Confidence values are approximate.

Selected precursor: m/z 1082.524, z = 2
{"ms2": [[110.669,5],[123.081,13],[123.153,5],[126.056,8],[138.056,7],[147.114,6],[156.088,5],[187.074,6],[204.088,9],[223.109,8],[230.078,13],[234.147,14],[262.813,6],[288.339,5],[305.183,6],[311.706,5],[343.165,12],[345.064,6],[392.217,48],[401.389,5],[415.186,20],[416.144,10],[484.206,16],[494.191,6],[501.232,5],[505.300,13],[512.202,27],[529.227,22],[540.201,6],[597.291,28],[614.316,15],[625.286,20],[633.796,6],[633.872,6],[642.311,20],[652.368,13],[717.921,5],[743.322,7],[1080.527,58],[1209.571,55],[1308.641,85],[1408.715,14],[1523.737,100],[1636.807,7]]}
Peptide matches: no reliable match

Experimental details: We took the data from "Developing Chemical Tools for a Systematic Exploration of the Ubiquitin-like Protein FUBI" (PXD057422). Taxon: Homo sapiens. Recorded for this sample: strain: HEK293T; material: cell lysate pulldown; extract: neutravidin affinity pulldown. Cleaved with trypsin. MS/MS acquired on Orbitrap Exploris 480. Fragments with a clear isotope pattern were recalculated as singly charged ions.